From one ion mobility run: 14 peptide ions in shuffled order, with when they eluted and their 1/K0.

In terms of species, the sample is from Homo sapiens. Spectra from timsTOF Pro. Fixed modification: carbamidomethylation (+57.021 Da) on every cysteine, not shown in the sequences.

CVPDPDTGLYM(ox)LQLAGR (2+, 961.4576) RT 70.9 min; 1/K0 = 1.156
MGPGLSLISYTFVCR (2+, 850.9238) RT 88.4 min; 1/K0 = 1.090
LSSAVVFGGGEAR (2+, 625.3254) RT 45.6 min; 1/K0 = 0.942
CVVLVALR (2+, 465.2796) RT 48.8 min; 1/K0 = 0.830
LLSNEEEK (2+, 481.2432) RT 18.1 min; 1/K0 = 0.847
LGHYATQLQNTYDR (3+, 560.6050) RT 35.8 min; 1/K0 = 0.821
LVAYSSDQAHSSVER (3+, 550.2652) RT 27.3 min; 1/K0 = 0.849
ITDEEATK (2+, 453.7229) RT 7.1 min; 1/K0 = 0.778
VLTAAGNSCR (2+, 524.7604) RT 17.1 min; 1/K0 = 0.878
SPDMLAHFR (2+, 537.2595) RT 41.6 min; 1/K0 = 0.886
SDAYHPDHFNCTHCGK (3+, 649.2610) RT 19.2 min; 1/K0 = 0.831
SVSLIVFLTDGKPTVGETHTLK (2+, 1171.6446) RT 73.9 min; 1/K0 = 1.331
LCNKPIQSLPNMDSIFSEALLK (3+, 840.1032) RT 91.7 min; 1/K0 = 0.951
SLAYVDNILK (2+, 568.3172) RT 64.5 min; 1/K0 = 0.918